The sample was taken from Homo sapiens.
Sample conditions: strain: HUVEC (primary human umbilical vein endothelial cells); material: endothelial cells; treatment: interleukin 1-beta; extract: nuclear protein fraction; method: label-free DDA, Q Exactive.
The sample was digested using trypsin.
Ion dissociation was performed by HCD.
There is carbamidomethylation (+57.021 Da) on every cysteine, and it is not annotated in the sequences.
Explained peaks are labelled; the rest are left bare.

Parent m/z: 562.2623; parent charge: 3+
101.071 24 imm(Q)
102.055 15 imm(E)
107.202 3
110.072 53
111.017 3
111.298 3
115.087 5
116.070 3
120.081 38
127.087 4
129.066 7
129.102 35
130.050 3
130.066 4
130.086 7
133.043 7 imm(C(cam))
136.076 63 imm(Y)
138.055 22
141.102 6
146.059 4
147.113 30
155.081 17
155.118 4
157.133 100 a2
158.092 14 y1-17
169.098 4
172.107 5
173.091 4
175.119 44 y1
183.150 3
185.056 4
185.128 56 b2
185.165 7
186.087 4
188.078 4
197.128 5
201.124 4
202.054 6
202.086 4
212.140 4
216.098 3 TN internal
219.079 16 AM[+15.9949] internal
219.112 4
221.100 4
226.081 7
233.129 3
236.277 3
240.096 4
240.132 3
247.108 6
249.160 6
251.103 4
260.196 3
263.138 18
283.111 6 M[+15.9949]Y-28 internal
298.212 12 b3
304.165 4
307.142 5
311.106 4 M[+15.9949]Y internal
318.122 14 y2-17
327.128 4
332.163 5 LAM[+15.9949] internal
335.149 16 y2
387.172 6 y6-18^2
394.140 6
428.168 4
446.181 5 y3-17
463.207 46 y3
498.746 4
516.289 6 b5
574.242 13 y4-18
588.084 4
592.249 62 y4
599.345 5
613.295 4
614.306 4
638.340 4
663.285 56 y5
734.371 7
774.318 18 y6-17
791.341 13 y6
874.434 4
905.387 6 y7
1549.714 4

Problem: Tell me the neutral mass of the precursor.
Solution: Neutral mass = 3 × (m/z − 1.00728) = 1683.765 Da.

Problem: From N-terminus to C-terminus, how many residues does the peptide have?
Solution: Residues: 14.

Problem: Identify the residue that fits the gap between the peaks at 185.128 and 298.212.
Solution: The distance between the peaks is 113.084, which fits the residue mass of leucine or isoleucine (L/I), 113.084.

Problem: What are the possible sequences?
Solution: {"ALLAM[+15.9949]YTNQAEQCR": "99%"}

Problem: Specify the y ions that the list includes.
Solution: y1, y2, y3, y4, y5, y6 and y7.

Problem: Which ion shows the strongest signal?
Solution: The peak at m/z 157.133 is the ion a2, which here means the first 2 residues (AL), charge 1+, minus CO.

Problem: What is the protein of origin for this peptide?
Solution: Signal recognition particle subunit SRP72 (SRP72, O76094), residues 311 to 324.